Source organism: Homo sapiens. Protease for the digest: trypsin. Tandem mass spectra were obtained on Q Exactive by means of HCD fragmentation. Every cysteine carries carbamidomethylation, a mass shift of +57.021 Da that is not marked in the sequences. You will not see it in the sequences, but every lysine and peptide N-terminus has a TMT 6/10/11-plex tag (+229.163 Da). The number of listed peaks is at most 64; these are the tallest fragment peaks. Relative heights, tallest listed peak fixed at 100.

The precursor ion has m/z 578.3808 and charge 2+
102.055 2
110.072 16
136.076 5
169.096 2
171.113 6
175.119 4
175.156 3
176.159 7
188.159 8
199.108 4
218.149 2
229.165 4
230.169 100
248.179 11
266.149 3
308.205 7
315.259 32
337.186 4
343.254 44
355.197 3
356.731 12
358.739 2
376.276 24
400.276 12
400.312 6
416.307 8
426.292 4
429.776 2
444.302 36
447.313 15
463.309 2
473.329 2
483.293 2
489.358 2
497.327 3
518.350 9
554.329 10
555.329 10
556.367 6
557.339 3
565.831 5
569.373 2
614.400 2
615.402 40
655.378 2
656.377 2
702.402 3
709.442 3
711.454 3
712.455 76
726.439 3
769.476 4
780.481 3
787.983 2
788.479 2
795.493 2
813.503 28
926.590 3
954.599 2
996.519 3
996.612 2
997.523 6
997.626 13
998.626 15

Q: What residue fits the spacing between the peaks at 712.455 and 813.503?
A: gap=101.048; residue=threonine (T); residue mass=101.048

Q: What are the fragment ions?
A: 169.10 -> int(PA), 171.11 -> int(TP-CO), 199.11 -> int(TP), 230.17 -> intact tag, 266.15 -> int(PPA), 308.21 -> y4++, 315.26 -> a1, 337.19 -> int(PPAA), 343.25 -> b1, 356.73 -> y5++, 376.28 -> y1, 416.31 -> a2, 426.29 -> b2-H2O, 444.30 -> b2, 447.31 -> y2, 518.35 -> y3, 569.37 -> parent-H2O++, 615.40 -> y4, 709.44 -> b5, 712.46 -> y5, 780.48 -> b6, 795.49 -> y6-H2O, 813.50 -> y6

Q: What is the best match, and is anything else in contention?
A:
  ITPPAAK (confident, 99%)